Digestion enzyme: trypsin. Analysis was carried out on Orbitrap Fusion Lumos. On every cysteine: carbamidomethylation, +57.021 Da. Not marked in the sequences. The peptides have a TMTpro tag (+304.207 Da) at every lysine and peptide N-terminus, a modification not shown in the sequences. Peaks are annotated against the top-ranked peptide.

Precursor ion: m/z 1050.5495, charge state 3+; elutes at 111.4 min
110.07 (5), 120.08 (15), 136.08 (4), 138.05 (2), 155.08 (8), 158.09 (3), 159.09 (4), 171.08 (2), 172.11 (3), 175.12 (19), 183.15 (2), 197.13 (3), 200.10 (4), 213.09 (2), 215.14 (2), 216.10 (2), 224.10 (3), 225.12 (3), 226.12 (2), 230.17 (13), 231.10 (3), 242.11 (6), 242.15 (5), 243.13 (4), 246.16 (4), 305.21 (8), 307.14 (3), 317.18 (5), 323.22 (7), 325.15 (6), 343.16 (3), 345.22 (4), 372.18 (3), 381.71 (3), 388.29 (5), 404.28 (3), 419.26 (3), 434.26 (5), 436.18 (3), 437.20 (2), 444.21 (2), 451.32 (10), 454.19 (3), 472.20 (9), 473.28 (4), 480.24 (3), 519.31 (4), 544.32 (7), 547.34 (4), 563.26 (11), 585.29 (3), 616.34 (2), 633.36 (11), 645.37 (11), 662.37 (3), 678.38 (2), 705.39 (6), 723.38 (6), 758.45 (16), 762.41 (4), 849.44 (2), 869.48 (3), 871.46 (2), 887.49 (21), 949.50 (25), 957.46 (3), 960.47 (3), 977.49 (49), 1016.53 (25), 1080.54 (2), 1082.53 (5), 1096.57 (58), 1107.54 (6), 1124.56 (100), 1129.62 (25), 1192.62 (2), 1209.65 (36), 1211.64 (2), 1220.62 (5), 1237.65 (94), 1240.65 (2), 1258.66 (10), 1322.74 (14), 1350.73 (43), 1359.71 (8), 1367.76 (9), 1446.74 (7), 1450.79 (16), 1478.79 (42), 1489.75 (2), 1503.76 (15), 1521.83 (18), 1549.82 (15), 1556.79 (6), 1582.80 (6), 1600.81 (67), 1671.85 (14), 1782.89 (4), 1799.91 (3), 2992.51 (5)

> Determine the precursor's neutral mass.
A neutral mass of 3148.627 Da follows from (m/z − 1.00728) × 3.

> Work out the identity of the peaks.
imm(F) at 120.08, internal PG at 155.08, y1-NH3 at 158.09, internal QA-CO at 172.11, y1 at 175.12, internal LT-H2O at 197.13, internal QA at 200.10, internal TE-H2O at 213.09, internal LT at 215.14, internal SQ at 216.10, internal PGS-H2O at 224.10, internal EL-H2O at 225.12, internal APG at 226.12, internal TE at 231.10, internal PGS at 242.11, internal LQ at 242.15, internal EL at 243.13, y2 at 246.16, intact tag at 305.21, b3^2+ at 317.18, internal PGST at 343.16, y3 at 345.22, internal ELE at 372.18, b4^2+ at 381.71, internal PGSTE at 472.20, y4 at 473.28, b6-H2O^2+ at 480.24, y5 at 544.32, internal PGSTEL at 585.29, b3-NH3 at 616.34, b3 at 633.36, y6 at 645.37, y7 at 758.45, b4 at 762.41, b5 at 849.44, y8-H2O at 869.48, y8 at 887.49, a6 at 949.50, b6-NH3 at 960.47, b6 at 977.49, y9 at 1016.53, a7 at 1096.57, b7-NH3 at 1107.54, b7 at 1124.56, y10 at 1129.62, a8 at 1209.65, b8-NH3 at 1220.62, b8 at 1237.65, y11-H2O at 1240.65, y11 at 1258.66, a9 at 1322.74, b9 at 1350.73, y12 at 1359.71, y13 at 1446.74, a10 at 1450.79, b10 at 1478.79, y14 at 1503.76, a11 at 1521.83, b11 at 1549.82, y15-H2O at 1582.80, y15 at 1600.81, y16 at 1671.85, y17-NH3 at 1782.89, y17 at 1799.91

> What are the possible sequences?
RGDESQFLLQAPGSTELEELTAQVAR
Confidence: firm, 99%
Not ruled out: none in contention